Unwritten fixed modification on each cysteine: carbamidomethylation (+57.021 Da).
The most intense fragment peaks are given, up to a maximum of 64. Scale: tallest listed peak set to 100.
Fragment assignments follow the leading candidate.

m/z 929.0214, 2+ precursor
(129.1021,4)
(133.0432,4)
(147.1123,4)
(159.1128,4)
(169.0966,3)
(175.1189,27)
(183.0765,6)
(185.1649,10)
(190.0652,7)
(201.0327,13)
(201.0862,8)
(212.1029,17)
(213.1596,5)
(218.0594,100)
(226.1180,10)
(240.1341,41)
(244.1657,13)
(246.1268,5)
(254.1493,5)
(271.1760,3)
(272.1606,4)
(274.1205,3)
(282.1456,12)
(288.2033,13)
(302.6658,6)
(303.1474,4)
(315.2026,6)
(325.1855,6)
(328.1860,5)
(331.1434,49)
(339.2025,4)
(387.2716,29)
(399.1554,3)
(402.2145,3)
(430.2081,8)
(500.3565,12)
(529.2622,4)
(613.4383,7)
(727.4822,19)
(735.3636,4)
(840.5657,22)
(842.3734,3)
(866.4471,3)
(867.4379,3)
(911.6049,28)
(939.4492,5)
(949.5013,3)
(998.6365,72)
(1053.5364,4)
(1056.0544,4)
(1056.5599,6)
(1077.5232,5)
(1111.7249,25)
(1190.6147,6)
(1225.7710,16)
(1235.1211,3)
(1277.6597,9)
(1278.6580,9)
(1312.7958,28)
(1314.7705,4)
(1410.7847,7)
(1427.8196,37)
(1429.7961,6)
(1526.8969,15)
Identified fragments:
mz,ion
133.0432,C(cam) immonium
175.1189,y1
185.1649,int(IV-CO)
190.0652,a2
213.1596,int(IV)
218.0594,b2
246.1268,int(CI-CO)
254.1493,int(LSA-H2O)
271.1760,y2-NH3
272.1606,int(LSA)
274.1205,int(CI)
288.2033,y2
303.1474,a3
328.1860,int(IVD)
331.1434,b3
387.2716,y3
402.2145,a4
430.2081,b4
500.3565,y4
613.4383,y5
727.4822,y6
840.5657,y7
842.3734,b8-NH3
911.6049,y8
998.6365,y9
1111.7249,y10
1225.7710,y11
1312.7958,y12
1410.7847,y13-NH3
1427.8196,y13
1526.8969,y14
Peptide matches:
1. GCIVDSNLSALNLIVIR	confident
Modified residues: only the fixed ones
Formula: C80H141N23O25S
Monoisotopic mass: 1856.0190 Da
Share of listed intensity explained: 70%
Backbone bonds with an ion: 15 of 16
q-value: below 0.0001
Neutral mass: 1856.028 Da

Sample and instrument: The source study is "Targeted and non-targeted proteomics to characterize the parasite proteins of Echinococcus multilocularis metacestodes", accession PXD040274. The sample originates from Echinococcus multilocularis. Experimental condition: material: metacestode vesicle tissue; method: nanoLC C18, Q Exactive, data-dependent label-free. Digested with trypsin. Fragmented using HCD.